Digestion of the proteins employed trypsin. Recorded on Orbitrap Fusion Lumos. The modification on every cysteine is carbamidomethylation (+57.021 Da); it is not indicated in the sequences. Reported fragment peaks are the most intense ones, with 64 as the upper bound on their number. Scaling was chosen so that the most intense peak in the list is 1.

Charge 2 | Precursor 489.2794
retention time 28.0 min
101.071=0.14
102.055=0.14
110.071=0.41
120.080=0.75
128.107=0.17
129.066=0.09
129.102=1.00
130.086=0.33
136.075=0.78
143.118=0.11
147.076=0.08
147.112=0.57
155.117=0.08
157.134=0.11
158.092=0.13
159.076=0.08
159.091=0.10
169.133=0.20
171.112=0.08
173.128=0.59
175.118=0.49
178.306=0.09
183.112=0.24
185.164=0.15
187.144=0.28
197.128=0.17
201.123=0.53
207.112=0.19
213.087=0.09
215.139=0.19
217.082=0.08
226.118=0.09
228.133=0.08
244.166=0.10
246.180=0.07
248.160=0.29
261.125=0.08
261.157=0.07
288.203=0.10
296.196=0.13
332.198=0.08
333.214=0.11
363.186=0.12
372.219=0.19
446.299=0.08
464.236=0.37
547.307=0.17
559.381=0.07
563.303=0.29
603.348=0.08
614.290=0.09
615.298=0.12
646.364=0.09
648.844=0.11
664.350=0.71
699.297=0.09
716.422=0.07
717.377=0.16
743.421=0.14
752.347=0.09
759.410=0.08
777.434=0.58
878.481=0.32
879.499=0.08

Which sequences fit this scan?
1) VTITVTDTK: very high

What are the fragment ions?
129.102 -> y1-H2O, 130.086 -> y1-NH3, 147.112 -> y1, 173.128 -> a2, 183.112 -> b2-H2O, 201.123 -> b2, 248.160 -> y2, 296.196 -> b3-H2O, 363.186 -> y3, 464.236 -> y4, 563.303 -> y5, 664.350 -> y6, 777.434 -> y7, 878.481 -> y8

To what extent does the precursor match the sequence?
Since the calculated m/z is 489.2793, the error works out to +0.2 ppm.

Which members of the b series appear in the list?
b2.

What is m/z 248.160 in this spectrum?
The peak at m/z 248.160 is assigned to y2, which represents the last 2 residues (TK), charge 1+.

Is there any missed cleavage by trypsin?
None.